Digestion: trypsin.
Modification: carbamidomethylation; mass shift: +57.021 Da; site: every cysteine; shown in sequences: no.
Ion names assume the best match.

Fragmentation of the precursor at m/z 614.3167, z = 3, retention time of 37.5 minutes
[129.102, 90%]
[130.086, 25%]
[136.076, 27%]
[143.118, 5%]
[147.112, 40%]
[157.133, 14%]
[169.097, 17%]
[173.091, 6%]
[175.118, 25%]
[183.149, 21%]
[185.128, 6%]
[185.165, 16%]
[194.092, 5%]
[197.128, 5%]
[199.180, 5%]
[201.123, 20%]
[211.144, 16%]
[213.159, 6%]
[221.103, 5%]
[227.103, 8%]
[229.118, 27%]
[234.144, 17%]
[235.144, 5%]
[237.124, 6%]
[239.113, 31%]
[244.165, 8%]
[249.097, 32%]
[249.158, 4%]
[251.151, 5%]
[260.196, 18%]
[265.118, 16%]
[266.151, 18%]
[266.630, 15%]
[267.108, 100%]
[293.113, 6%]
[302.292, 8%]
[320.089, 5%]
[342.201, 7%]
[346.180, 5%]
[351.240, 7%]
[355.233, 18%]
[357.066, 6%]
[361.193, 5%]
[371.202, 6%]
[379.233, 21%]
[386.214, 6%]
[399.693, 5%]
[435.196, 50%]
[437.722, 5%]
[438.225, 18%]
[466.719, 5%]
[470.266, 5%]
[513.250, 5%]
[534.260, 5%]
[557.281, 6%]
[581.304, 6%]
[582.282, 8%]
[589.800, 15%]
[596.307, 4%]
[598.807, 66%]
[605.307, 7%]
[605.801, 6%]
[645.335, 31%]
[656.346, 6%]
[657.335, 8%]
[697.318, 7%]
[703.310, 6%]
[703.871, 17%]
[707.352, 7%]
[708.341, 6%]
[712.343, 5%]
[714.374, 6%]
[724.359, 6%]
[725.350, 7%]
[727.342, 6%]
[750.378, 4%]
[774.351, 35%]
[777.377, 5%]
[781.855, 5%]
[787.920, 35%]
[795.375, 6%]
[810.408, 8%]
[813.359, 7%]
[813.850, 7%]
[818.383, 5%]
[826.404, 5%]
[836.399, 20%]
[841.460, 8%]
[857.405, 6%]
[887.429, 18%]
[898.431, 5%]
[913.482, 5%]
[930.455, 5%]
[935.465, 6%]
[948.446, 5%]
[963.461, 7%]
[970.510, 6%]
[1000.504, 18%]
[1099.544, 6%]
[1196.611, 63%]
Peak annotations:
| m/z | ion |
|---|---|
| 147.112 | y1+ +K |
| 234.144 | y2+ +S |
| 371.202 | y3+ +H |
| 470.266 | y4+ +V |
| 656.346 | y5+ +W |
| 841.460 | y7+ +GK |
| 970.510 | y8+ +E |
| 1099.544 | y9+ +E |
| 1196.611 | y10+ +P |
| 598.807 | y10++ |
| 703.871 | y12++ +PI |
| 787.920 | y14++ +PA |
| 267.108 | b2+ +HE |
| 435.196 | b4+ +PA |
| 266.630 | b5++ +P |
| 645.335 | b6+ +I |
| 129.102 | y1-H2O+ |
| 130.086 | y1-NH3+ |
| 589.800 | y10-H2O++ |
| 249.097 | b2-H2O+ |
| 239.113 | a2+ |
| 169.097 | internal PA |
| 183.149 | internal PI-CO |
| 211.144 | internal PI |
| 227.103 | internal EP |
| 266.151 | internal PAP |
| 379.233 | internal PAPI |
| 727.342 | internal PEEGKW |
Matches:
1. HEPAPIPEEGKWVHSK (confident)
Modified residues: none; Chemical formula: C84H125N23O24; Calculated mass: 1839.9268 Da; Matched intensity: 55%; Measured neutral mass: 1839.928 Da